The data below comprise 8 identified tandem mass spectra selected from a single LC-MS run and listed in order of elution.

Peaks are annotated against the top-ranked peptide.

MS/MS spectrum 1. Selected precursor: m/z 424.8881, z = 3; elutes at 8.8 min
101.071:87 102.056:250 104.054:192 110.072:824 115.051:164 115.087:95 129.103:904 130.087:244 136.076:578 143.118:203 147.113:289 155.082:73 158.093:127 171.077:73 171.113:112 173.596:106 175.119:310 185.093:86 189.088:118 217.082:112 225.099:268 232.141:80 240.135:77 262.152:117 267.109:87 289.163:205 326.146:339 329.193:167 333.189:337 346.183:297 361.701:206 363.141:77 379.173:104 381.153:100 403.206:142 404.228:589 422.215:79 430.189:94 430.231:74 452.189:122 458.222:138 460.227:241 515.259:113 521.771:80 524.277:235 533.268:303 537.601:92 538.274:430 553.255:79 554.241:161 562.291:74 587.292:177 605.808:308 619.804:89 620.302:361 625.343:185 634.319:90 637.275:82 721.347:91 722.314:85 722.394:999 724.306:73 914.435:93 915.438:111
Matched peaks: 175.119 (y1 +R) | 625.343 (y5) | 722.394 (y6 +P) | 361.701 (y6(2+)) | 430.231 (y7(2+) +H) | 587.292 (y10(2+) +ANE) | 171.113 (b2 +VA) | 158.093 (y1-17) | 143.118 (a2) | 363.141 (int NEH-18) | 381.153 (int NEH) | 452.189 (int ANEH) | 101.071 (imm. Q) | 102.056 (imm. E) | 110.072 (imm. H)
Peptide candidates:
#1 VANEHPPQQPR	secure, 99%
Observed mass: 1271.642 Da | Stretches of unproven order: N3-E4, P7-P10

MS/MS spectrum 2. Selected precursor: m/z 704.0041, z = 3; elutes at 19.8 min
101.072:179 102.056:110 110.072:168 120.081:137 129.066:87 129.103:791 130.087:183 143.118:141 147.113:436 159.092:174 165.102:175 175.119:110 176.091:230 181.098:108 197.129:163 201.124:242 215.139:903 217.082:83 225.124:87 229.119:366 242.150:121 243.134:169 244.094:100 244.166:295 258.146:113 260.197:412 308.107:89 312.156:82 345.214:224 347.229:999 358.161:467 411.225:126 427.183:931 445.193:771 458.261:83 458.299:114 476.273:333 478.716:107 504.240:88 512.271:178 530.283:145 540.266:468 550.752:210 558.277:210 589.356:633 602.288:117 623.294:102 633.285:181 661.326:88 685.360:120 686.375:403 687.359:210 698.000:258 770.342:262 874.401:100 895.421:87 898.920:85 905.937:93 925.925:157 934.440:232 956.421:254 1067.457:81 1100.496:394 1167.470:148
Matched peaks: 147.113 (y1 +K) | 504.240 (y4 +NNE) | 633.285 (y5 +E) | 770.342 (y6 +H) | 956.421 (y7 +W) | 478.716 (y7(2+)) | 898.920 (y14(2+)) | 934.440 (y15(2+) +A) | 623.294 (y15(3+)) | 243.134 (b2 +EI) | 129.103 (y1-18) | 130.087 (y1-17) | 258.146 (y2-18) | 1067.457 (y8-17) | 925.925 (y15-17(2+)) | 225.124 (b2-18) | 540.266 (b5-17) | 895.421 (b8-18) | 102.056 (a1) | 215.139 (a2) | 698.000 (precursor-18(3+)) | 101.072 (imm. Q) | 110.072 (imm. H) | 159.092 (imm. W)
Peptide candidates:
#1 EIADKNNQLQWHENNEK	probable, 90%
Observed mass: 2108.990 Da | Stretches of unproven order: E1-I2, D4-Q10, N14-E16

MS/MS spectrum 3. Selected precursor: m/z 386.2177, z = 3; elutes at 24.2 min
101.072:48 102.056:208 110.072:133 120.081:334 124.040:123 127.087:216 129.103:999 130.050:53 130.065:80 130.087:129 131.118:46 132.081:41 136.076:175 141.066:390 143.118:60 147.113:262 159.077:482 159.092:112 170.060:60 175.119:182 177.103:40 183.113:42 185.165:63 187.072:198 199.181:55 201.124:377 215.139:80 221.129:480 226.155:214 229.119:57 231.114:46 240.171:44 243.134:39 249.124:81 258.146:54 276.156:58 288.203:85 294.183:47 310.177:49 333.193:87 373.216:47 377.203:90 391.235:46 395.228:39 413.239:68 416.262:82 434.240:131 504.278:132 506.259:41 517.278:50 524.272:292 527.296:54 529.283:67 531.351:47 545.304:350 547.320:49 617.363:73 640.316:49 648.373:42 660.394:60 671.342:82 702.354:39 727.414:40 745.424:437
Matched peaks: 147.113 (y1 +K) | 333.193 (y2 +W) | 434.240 (y3 +T) | 547.320 (y4 +I) | 648.373 (y5 +T) | 745.424 (y6 +P) | 373.216 (y6(2+)) | 187.072 (b2 +GE) | 129.103 (y1-18) | 130.087 (y1-17) | 727.414 (y6-18) | 159.077 (a2) | 413.239 (int PTIT) | 102.056 (imm. E) | 159.092 (imm. W)
Peptide candidates:
#1 GEPKPTITWK	secure, 99%
Observed mass: 1155.631 Da | Stretches of unproven order: G1-E2, P3-K4

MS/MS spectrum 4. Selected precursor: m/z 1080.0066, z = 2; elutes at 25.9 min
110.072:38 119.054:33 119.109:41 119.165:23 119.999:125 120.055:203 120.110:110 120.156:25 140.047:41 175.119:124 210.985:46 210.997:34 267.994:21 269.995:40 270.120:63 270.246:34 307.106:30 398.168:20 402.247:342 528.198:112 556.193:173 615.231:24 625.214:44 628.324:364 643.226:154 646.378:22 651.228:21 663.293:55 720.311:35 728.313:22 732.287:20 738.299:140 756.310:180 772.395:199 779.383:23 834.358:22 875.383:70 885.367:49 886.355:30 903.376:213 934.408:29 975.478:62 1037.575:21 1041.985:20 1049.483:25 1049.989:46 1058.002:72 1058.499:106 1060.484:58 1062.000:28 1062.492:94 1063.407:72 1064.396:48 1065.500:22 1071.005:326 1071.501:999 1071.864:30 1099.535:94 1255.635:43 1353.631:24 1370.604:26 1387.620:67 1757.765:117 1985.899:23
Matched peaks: 175.119 (y1 +R) | 402.247 (y3 +QV) | 772.395 (y7) | 1099.535 (y10 +PTE) | 1255.635 (y11 +R) | 628.324 (y11(2+)) | 1060.484 (b9) | 1387.620 (b12 +PTE) | 1757.765 (b16) | 1353.631 (y12-17) | 398.168 (b4-17) | 886.355 (b8-18) | 1370.604 (b12-17) | 934.408 (b17-18(2+)) | 1071.005 (precursor-18(2+)) | 1071.501 (precursor-17(2+))
Peptide candidates:
#1 QTNASTWDRPTEPASDQVR	probable, 90%
Observed mass: 2157.999 Da | Stretches of unproven order: Q1-D8, P10-E12, P13-D16, Q17-V18

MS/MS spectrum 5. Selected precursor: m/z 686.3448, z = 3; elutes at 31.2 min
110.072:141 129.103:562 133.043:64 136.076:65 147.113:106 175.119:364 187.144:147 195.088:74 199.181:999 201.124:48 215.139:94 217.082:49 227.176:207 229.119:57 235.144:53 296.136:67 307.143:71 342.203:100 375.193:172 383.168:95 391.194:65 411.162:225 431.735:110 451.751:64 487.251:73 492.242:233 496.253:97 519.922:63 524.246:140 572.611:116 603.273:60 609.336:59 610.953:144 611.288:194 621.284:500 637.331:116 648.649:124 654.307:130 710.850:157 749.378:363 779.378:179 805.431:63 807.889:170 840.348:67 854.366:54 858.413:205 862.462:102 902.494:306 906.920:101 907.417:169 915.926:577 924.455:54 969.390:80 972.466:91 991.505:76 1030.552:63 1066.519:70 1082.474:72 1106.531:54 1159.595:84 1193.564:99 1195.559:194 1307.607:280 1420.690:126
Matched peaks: 175.119 (y1 +R) | 391.194 (y3 +TD) | 492.242 (y4 +T) | 621.284 (y5 +E) | 749.378 (y6 +K) | 375.193 (y6(2+)) | 862.462 (y7 +I) | 431.735 (y7(2+)) | 991.505 (y8 +E) | 496.253 (y8(2+)) | 1106.531 (y9 +D) | 1193.564 (y10 +S) | 1307.607 (y11 +N) | 654.307 (y11(2+)) | 1420.690 (y12 +I) | 710.850 (y12(2+)) | 779.378 (y13(2+) +H) | 807.889 (y14(2+) +G) | 858.413 (y15(2+) +T) | 572.611 (y15(3+)) | 915.926 (y16(2+) +D) | 610.953 (y16(3+)) | 972.466 (y17(2+) +I) | 648.649 (y17(3+)) | 227.176 (b2 +LI) | 342.203 (b3 +D) | 637.331 (b6 +TGH) | 1066.519 (b10) | 1195.559 (b11 +E) | 603.273 (y5-18) | 487.251 (y8-18(2+)) | 906.920 (y16-18(2+)) | 907.417 (y16-17(2+)) | 199.181 (a2) | 609.336 (a6) | 195.088 (int GH) | 201.124 (int ID-28) | 217.082 (int DT) | 229.119 (int ID) | 296.136 (int TGH) | 411.162 (int DTGH) | 110.072 (imm. H) | 611.288 (y16(3+) 13C)
Peptide candidates:
#1 LIDTGHINSDEIKETTDR	secure, 99%
Observed mass: 2056.013 Da | Stretches of unproven order: T16-D17

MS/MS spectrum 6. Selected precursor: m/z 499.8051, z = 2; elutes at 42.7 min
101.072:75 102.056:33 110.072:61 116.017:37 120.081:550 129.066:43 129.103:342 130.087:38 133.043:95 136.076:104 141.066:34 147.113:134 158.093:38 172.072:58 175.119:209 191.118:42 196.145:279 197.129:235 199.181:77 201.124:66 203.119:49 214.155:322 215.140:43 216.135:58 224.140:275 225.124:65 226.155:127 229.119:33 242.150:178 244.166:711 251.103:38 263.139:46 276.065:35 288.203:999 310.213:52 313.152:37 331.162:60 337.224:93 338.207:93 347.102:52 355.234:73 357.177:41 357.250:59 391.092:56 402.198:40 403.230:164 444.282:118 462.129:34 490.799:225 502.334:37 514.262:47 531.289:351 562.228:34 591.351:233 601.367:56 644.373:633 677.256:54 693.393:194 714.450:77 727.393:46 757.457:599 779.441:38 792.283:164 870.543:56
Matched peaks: 175.119 (y1 +R) | 288.203 (y2 +I) | 403.230 (y3 +D) | 531.289 (y4 +Q) | 644.373 (y5 +L) | 757.457 (y6 +I) | 870.543 (y7 +L) | 242.150 (b2 +QL) | 355.234 (b3 +I) | 158.093 (y1-17) | 514.262 (y4-17) | 224.140 (b2-18) | 225.124 (b2-17) | 337.224 (b3-18) | 338.207 (b3-17) | 693.393 (b6-18) | 101.072 (a1) | 214.155 (a2) | 490.799 (precursor-18(2+)) | 201.124 (int DI-28) | 229.119 (int DI) | 357.177 (int LQD)
Peptide candidates:
#1 QLILQDIR	secure, 99%
Observed mass: 997.596 Da | Stretches of unproven order: none

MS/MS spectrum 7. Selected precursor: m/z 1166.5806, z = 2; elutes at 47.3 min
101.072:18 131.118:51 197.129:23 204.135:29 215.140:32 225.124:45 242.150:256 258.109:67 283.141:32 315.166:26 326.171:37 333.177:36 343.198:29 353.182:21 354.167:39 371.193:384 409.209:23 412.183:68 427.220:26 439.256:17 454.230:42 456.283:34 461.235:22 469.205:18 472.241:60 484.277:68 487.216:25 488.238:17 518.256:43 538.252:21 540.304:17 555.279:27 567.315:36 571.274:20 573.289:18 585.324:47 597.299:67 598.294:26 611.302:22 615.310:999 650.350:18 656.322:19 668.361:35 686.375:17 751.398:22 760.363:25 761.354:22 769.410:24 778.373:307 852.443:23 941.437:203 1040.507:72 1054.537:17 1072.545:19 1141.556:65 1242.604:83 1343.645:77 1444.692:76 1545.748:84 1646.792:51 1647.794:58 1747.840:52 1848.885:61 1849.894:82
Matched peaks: 204.135 (y2 +GK) | 333.177 (y3 +E) | 461.235 (y4 +Q) | 518.256 (y5 +G) | 615.310 (y6 +P) | 778.373 (y7 +Y) | 941.437 (y8 +Y) | 1040.507 (y9 +V) | 1141.556 (y10 +T) | 1242.604 (y11 +T) | 1343.645 (y12 +T) | 1444.692 (y13 +T) | 1545.748 (y14 +T) | 1646.792 (y15 +T) | 1747.840 (y16 +T) | 1848.885 (y17 +T) | 242.150 (b2 +LQ) | 371.193 (b3 +E) | 484.277 (b4 +I) | 585.324 (b5 +T) | 686.375 (b6 +T) | 315.166 (y3-18) | 597.299 (y6-18) | 760.363 (y7-18) | 761.354 (y7-17) | 225.124 (b2-17) | 353.182 (b3-18) | 354.167 (b3-17) | 567.315 (b5-18) | 668.361 (b6-18) | 769.410 (b7-18) | 1072.545 (b10-18) | 343.198 (a3) | 456.283 (a4) | 197.129 (int IT-18) | 215.140 (int IT) | 258.109 (int QE) | 283.141 (int PGQ) | 412.183 (int PGQE) | 469.205 (int PGQEG) | 472.241 (int QEIT) | 101.072 (imm. Q) | 1647.794 (y15 13C) | 1849.894 (y17 13C)
Peptide candidates:
#1 LQEITTTTTTTTVYYPGQEGK	secure, 99%
Observed mass: 2331.147 Da | Stretches of unproven order: L1-Q2, G20-K21

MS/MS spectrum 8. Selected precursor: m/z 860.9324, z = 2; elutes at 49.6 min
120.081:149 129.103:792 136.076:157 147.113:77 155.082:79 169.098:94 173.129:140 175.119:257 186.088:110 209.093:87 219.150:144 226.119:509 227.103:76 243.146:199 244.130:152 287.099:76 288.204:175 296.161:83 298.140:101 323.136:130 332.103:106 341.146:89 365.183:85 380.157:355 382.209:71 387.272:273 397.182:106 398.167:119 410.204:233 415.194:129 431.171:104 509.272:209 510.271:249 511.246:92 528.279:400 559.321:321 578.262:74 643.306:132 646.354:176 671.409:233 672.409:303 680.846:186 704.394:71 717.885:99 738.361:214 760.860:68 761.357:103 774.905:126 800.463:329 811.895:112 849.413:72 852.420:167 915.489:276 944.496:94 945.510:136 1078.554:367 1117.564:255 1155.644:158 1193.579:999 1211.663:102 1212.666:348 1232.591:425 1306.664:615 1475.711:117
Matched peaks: 175.119 (y1 +R) | 288.204 (y2 +L) | 387.272 (y3 +V) | 559.321 (y5 +GD) | 672.409 (y6 +I) | 800.463 (y7 +Q) | 915.489 (y8 +D) | 1078.554 (y9 +Y) | 1193.579 (y10 +D) | 1306.664 (y11 +I) | 717.885 (y12(2+) +K) | 774.905 (y13(2+) +N) | 287.099 (b3 +GDN) | 415.194 (b4 +K) | 528.279 (b5 +I) | 643.306 (b6 +D) | 397.182 (b4-18) | 398.167 (b4-17) | 510.271 (b5-18) | 511.246 (b5-17) | 852.420 (precursor-17(2+)) | 243.146 (int NK) | 136.076 (imm. Y)
Peptide candidates:
#1 GDNKIDYDQIGDVLR	secure, 99%
Observed mass: 1719.850 Da | Stretches of unproven order: G1-D2, G11-D12

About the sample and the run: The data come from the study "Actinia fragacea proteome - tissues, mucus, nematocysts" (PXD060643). The sample material stems from Actinia fragacea. Proteome survey of the sea anemone Actinia fragacea, comparing the venomous nematocyst extract with four tissues (acrorhagi, tentacles, mesenteric filaments, column) and mucus secretion. Nematocysts were isolated from pooled tentacles of specimen batches, and tissues and mucus were dissected from three specimens, to catalogue toxins, antimicrobial peptides and other bioactive proteins. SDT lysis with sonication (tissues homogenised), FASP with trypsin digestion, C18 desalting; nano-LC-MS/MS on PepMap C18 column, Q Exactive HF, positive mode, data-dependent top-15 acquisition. Digestion: trypsin. Spectra were recorded on Q Exactive HF using HCD fragmentation.